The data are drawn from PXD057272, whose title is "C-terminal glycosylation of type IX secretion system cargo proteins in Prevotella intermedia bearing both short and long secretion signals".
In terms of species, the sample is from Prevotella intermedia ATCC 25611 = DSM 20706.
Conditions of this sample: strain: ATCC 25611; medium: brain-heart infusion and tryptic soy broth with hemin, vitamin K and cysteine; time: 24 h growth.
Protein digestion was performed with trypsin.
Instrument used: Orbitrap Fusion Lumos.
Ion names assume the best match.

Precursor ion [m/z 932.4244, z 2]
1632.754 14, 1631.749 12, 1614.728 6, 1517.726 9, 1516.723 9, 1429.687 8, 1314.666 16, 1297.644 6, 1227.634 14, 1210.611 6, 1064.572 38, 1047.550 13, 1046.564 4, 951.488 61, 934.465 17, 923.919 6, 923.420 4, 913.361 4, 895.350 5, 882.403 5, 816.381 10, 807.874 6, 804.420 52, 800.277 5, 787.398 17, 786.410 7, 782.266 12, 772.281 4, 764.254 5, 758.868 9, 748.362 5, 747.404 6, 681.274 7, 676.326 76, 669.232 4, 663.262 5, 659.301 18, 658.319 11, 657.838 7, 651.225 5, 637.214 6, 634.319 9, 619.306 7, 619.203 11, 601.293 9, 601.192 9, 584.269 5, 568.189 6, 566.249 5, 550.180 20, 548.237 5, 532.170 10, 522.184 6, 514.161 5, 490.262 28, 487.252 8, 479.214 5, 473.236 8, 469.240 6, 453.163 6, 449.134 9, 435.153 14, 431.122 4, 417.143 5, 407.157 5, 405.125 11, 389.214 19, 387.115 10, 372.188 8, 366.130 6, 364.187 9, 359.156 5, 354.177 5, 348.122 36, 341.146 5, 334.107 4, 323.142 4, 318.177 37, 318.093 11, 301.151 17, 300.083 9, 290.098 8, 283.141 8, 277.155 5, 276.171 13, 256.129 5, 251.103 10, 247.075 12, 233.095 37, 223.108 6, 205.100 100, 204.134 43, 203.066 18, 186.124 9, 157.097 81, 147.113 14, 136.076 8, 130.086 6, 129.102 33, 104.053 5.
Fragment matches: 104.053 (immonium M); 129.102 (y1-H2O); 130.086 (y1-NH3); 136.076 (immonium Y); 147.113 (y1); 186.124 (y2-H2O); 203.066 (DS internal); 204.134 (y2); 205.100 (a2); 223.108 (SY-CO internal); 233.095 (b2); 247.075 (MD internal); 251.103 (SY internal); 276.171 (FK internal); 277.155 (YL internal); 290.098 (SDS internal); 300.083 (DSD-H2O internal); 301.151 (y3-NH3); 318.093 (DSD internal); 318.177 (y3); 334.107 (MDS internal); 348.122 (b3); 359.156 (GETA internal); 364.187 (SYL internal); 366.130 (DSY internal); 372.188 (y4-NH3); 389.214 (y4); 405.125 (DSDS internal); 407.157 (a4); 417.143 (b4-H2O); 435.153 (b4); 449.134 (MDSD internal); 453.163 (SDSY internal); 473.236 (y5-NH3); 479.214 (DSYL internal); 490.262 (y5); 522.184 (a5); 532.170 (b5-H2O); 550.180 (b5); 601.293 (y6-H2O); 619.203 (b6-H2O); 619.306 (y6); 637.214 (b6); 657.838 (y12²⁺); 658.319 (y7-H2O); 659.301 (y7-NH3); 676.326 (y7); 758.868 (y14²⁺); 772.281 (a7); 782.266 (b7-H2O); 786.410 (y8-H2O); 787.398 (y8-NH3); 800.277 (b7); 804.420 (y8); 807.874 (y15-NH3²⁺); 816.381 (y15²⁺); 895.350 (b8-H2O); 913.361 (b8); 923.420 (precursor-H2O²⁺); 923.919 (precursor-NH3²⁺); 934.465 (y9-NH3); 951.488 (y9); 1046.564 (y10-H2O); 1047.550 (y10-NH3); 1064.572 (y10); 1210.611 (y11-NH3); 1227.634 (y11); 1297.644 (y12-NH3); 1314.666 (y12); 1429.687 (y13); 1516.723 (y14); 1517.726 (y14 isotope); 1614.728 (y15-NH3); 1631.749 (y15); 1632.754 (y15 isotope)
Matches: {"TMDSDSYLFKGETANGK": 0.99}
Chemical formula: C79H122N20O30S
Calculated mass: 1862.8356 Da
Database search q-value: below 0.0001
Neutral mass: 1862.834 Da
Residues the ladder does not order: T1-M2